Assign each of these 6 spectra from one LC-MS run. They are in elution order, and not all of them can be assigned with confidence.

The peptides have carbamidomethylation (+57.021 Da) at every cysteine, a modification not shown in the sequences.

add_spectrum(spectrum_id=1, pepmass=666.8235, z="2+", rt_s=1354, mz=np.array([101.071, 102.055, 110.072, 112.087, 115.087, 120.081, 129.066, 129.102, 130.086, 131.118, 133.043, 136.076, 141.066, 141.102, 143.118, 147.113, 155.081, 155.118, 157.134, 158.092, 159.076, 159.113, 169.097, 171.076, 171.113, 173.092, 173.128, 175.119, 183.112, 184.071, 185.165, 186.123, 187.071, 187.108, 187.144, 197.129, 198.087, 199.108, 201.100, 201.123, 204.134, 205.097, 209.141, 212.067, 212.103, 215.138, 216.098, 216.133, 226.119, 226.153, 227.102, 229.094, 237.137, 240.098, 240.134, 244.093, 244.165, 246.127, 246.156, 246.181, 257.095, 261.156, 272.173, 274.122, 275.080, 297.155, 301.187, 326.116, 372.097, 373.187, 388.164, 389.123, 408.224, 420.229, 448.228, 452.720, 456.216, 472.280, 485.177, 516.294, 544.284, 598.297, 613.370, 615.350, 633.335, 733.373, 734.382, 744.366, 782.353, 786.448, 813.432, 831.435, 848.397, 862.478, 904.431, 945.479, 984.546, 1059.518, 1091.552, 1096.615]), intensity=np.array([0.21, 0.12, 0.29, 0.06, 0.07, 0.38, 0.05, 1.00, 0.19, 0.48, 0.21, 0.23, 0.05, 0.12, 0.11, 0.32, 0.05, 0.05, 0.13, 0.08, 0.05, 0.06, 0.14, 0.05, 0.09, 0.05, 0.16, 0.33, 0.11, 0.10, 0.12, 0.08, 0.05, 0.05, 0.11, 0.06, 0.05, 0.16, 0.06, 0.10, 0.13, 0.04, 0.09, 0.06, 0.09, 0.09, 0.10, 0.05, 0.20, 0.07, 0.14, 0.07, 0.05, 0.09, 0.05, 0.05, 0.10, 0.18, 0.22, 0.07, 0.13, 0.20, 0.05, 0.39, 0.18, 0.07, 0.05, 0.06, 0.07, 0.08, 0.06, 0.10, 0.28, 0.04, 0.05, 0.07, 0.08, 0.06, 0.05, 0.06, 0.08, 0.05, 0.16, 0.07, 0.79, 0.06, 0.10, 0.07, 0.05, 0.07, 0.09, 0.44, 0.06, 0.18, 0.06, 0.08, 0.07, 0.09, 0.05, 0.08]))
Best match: LCNNPTPQFGGK
Match confidence: 0.99
Modifications: only the fixed ones; Explained intensity: 42%; Cleavages seen: 9 of 11; Protein: Thrombospondin-1 (THBS1, P07996); Protein positions: 518-529; Organism: Homo sapiens; Residues whose order the peaks leave open: L1-C2, P7-Q8
Fragment ions: y1-H2O 129.102, y6 633.335, y8 831.435, b2 274.122, imm. F 120.081, y1 147.113, y4 408.224, imm. C(cam) 133.043, imm. Q 101.071, y3 261.156, y1-NH3 130.086, a2 246.127, y2 204.134, y7 734.382, internal CNN 389.123, y10 1059.518, y9 945.479, y2-H2O 186.123, internal PQF 373.187, b3 388.164, b4-NH3 485.177, y2-NH3 187.108

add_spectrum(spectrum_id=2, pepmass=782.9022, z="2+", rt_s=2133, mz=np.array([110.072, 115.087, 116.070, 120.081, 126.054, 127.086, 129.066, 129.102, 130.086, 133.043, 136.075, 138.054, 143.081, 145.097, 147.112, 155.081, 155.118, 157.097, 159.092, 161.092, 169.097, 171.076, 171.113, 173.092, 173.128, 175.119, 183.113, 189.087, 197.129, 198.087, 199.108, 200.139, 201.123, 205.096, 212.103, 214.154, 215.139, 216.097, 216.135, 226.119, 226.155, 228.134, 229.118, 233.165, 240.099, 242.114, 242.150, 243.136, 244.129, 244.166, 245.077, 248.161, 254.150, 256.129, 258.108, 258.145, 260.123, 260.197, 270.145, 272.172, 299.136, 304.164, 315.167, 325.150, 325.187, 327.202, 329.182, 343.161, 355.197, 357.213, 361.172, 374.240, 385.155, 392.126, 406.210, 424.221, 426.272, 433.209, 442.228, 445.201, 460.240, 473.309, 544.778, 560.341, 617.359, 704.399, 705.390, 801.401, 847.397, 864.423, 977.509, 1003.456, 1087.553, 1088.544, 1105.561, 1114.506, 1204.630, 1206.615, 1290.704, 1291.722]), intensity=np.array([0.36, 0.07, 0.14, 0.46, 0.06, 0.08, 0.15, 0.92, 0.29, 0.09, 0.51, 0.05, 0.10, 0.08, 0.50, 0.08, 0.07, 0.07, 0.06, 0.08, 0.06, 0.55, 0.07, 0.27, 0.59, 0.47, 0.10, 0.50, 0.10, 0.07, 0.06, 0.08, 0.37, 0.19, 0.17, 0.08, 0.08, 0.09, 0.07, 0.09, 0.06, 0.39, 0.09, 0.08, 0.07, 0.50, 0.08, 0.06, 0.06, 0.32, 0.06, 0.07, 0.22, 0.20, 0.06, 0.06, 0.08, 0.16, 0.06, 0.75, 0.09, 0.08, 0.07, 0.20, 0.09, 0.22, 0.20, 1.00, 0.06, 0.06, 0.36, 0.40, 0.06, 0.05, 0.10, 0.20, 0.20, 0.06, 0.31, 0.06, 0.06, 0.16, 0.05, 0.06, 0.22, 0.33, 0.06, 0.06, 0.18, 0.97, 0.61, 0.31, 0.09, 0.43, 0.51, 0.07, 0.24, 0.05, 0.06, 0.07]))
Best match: STATVQICSGSVNLK
Match confidence: 0.99
Modifications: only the fixed ones; Explained intensity: 62%; Cleavages seen: 13 of 14; Protein: Protein odr-4 homolog (ODR4, Q5SWX8); Protein positions: 268-282; Organism: Homo sapiens; Residues whose order the peaks leave open: S1-T2
Fragment ions: b4-H2O 343.161, y8 864.423, y1-H2O 129.102, y9 977.509, internal TV-CO 173.128, b2-H2O 171.076, y10 1105.561, b2 189.087, b3-H2O 242.114, y1 147.112, y10-NH3 1088.544, y3 374.240, internal VQ 228.134, internal TV 201.123, b4 361.172, y7 704.399, b5-H2O 442.228, y1-NH3 130.086, internal TA 173.092, y11 1204.630, internal VNL 327.202, y6 617.359, internal TVQ 329.182, y8-NH3 847.397, y4 473.309, y2 260.197, internal TV-H2O 183.113, y10-H2O 1087.553, internal GSV-H2O 226.119, imm. C(cam) 133.043, internal TA-H2O 155.081, a2 161.092, internal QI 242.150, internal QI-CO 214.154, internal TA-CO 145.097, b3 260.123, internal VQ-CO 200.139, y3-NH3 357.213, b5 460.240, internal GSV 244.129, y5 560.341, y10-NH3++ 544.778, internal CSGS 392.126

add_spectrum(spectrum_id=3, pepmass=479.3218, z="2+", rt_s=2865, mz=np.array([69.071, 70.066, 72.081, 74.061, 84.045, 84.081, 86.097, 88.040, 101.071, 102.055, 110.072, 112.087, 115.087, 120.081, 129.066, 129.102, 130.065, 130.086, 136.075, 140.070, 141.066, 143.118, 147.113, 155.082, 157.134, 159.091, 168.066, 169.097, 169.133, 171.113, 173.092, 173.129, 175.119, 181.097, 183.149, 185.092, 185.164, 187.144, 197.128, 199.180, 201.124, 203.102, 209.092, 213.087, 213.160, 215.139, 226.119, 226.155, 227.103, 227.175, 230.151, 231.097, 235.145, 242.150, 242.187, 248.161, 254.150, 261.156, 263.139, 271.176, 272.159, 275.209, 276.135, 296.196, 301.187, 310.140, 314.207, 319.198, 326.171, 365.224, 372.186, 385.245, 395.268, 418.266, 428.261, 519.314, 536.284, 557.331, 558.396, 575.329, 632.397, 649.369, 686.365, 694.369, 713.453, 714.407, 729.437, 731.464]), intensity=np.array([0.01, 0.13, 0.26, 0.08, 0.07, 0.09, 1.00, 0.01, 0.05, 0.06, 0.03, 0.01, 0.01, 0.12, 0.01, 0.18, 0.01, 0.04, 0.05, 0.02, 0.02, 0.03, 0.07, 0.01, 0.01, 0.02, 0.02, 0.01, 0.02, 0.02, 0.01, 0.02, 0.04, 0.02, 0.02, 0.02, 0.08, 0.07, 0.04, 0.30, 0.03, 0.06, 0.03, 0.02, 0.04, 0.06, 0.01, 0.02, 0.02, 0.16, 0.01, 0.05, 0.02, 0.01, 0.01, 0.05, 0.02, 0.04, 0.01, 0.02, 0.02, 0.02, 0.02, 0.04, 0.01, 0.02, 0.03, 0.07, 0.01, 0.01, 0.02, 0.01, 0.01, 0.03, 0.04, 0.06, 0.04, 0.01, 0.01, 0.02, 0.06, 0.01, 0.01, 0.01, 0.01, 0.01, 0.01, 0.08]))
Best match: LLVITVATK
Match confidence: 0.50
Also possible: LLVLTVATK [0.50]
Mass alone cannot separate the I and L versions.
Fragment ions under the best match: imm. L/I 86.097, a2 199.180, imm. V 72.081, y1-H2O 129.102, b2 227.175, imm. K-NH3 84.081, imm. T 74.061, y7 731.464, internal LV-CO 185.164, y1 147.113, y3 319.198, internal IT-CO 187.144, y5 519.314, internal IT 215.139, y6 632.397, y2 248.161, internal VIT-H2O 296.196, internal LV 213.160, internal IT-H2O 197.128, y1-NH3 130.086, internal VIT 314.207, internal VA-CO 143.118, y4-NH3++ 201.124, y4 418.266, internal TVA-H2O 254.150, internal VA 171.113, internal TVA 272.159, y2-H2O 230.151, y3-H2O 301.187, internal ITVA 385.245, internal AT-H2O 155.082, y7-H2O 713.453, internal AT 173.092

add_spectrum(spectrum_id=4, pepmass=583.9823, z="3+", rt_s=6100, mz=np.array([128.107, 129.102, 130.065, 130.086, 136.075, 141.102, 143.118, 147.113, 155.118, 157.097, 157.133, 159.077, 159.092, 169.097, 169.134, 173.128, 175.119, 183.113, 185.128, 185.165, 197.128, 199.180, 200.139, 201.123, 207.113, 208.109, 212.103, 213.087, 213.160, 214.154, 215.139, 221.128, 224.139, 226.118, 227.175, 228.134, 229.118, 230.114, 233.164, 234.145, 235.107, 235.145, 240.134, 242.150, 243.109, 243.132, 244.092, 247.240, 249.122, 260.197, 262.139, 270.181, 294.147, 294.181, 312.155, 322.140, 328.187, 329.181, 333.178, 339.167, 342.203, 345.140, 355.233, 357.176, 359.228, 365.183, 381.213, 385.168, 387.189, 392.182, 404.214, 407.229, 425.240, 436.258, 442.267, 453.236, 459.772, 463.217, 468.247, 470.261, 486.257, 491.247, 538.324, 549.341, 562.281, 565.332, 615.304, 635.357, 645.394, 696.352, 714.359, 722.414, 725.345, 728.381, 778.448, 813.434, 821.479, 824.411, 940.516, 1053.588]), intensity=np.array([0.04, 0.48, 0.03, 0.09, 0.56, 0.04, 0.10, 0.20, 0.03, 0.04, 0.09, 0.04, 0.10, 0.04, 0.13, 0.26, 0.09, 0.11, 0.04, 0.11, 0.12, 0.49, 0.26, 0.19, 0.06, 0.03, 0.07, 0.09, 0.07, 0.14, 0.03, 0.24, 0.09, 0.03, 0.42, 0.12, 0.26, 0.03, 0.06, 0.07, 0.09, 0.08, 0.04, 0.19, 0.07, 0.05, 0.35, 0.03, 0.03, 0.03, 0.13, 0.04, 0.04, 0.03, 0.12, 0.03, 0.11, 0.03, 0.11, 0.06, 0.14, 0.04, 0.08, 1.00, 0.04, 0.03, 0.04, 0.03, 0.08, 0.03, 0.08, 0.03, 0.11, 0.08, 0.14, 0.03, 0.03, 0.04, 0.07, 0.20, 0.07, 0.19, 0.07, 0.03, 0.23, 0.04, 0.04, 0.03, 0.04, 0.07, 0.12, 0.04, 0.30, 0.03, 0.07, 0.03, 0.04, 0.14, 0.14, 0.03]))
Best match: VTEGVLDVIVYASAADK
Match confidence: 0.99
Modifications: none; Explained intensity: 35%; Cleavages seen: 13 of 16; Protein: RNA-binding protein 47 (RBM47, A0AV96); Protein positions: 174-190; Organism: Homo sapiens; Residues whose order the peaks leave open: V1-T2, E3-G4, L6-D7
Fragment ions: imm. Y 136.075, y1-H2O 129.102, y7 725.345, a2 173.128, y6 562.281, y1 147.113, b2 201.123, y5 491.247, y8 824.411, y2 262.139, b3-H2O 312.155, b7 714.359, b2-H2O 183.113, y3 333.178, internal VLD 328.187, y1-NH3 130.086, b4 387.189, y4 404.214, b5 486.257, b5-H2O 468.247, internal ASA-H2O 212.103, b7-H2O 696.352, internal GVL 270.181, internal SAAD 345.140, b8 813.434, internal YAS 322.140, internal ASA 230.114

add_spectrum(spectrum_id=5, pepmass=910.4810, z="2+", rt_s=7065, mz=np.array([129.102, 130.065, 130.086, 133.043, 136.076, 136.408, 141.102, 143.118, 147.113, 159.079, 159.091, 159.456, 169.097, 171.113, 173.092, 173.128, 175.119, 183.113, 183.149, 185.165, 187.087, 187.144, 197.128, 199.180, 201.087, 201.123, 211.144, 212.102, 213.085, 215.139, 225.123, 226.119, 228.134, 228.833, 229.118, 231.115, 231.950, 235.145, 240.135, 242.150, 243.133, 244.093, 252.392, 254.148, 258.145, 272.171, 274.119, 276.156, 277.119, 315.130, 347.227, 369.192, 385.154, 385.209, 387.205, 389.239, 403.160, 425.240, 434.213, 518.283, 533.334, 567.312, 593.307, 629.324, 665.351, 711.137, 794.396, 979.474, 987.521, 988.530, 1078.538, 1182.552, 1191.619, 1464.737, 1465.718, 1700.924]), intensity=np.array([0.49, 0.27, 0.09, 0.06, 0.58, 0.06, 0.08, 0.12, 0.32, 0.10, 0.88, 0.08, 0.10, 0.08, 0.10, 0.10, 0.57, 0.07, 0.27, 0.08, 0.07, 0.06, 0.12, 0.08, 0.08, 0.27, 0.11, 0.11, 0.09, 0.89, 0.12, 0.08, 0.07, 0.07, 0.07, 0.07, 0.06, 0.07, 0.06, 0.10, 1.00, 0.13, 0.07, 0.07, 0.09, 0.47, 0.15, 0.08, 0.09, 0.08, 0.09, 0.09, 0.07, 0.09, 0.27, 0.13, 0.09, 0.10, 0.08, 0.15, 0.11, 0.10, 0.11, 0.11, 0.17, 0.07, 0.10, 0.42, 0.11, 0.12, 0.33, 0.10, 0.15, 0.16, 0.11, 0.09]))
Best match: ELISWLVGQEFELEK
Match confidence: 0.99
Modifications: none; Explained intensity: 53%; Cleavages seen: 11 of 14; Protein: Nesprin-2 (SYNE2, Q8WXH0); Protein positions: 1912-1926; Organism: Homo sapiens; Residues whose order the peaks leave open: E1-L2, S4-W5, G8-Q9
Fragment ions: b2 243.133, a2 215.139, imm. W 159.091, y1-H2O 129.102, y8 979.474, y9 1078.538, y1 147.113, internal IS 201.123, internal ISW 387.205, y5 665.351, y12 1464.737, internal SW 274.119, y10 1191.619, y4 518.283, y3 389.239, b2-H2O 225.123, b5 629.324, internal IS-CO 173.128, y6 794.396, b4-H2O 425.240, y2-H2O 258.145, internal EF 277.119, y1-NH3 130.086, internal ISW-H2O 369.192, y2 276.156, internal GQE 315.130, internal IS-H2O 183.113

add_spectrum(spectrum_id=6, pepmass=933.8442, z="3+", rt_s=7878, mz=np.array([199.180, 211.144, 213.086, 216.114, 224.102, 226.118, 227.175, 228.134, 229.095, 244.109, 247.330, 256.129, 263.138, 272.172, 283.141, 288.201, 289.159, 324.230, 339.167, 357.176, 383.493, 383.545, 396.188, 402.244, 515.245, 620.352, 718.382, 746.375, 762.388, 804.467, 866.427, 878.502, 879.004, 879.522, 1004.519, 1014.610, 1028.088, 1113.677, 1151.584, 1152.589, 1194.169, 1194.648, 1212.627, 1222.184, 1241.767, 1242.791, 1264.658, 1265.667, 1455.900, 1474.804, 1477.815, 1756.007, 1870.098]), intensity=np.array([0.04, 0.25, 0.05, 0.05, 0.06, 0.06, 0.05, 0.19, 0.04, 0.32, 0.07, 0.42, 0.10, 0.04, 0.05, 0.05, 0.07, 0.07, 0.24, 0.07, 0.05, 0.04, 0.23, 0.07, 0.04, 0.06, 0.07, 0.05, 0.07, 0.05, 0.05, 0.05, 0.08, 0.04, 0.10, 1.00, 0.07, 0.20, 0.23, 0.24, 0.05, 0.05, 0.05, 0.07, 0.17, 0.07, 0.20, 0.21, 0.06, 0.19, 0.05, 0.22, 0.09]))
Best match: [+42.0106]-AAATGPSFWLGNETLKVPLALFALNR
Match confidence: 0.90
Modifications: acetylation on the N-terminus; Explained intensity: 54%; Cleavages seen: 12 of 25; Protein: Xaa-Pro dipeptidase (PEPD, P12955); Protein positions: 2-27; Organism: Homo sapiens; Residues whose order the peaks leave open: A1-A3, G5-F8, W9-L10, G11-E13, T14-L15, P18-L19, A20-L21, F22-A23, N25-R26
Fragment ions: y9 1014.610, b3 256.129, internal PL 211.144, b4-H2O 339.167, b5-H2O 396.188, y16 1756.007, y10 1113.677, a3 228.134, y11 1241.767, y16++ isotope 879.004, y18++ 1028.088, y2 289.159, y3 402.244, y22++ 1222.184, b4 357.176, y13 1455.900, y5 620.352, y16++ 878.502, y7 804.467

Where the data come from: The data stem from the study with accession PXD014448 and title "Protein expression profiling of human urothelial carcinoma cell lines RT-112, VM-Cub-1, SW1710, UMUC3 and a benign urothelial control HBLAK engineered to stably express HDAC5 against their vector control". The sample originates from Homo sapiens. Conditions of this sample: strain: SW1710; material: cultured cells; genotype: empty vector control; health: urothelial carcinoma; medium: DMEM GlutaMAX with 10% fetal calf serum. The enzyme used for digestion was trypsin. The measurements used Q Exactive as the mass spectrometer and HCD for fragmentation.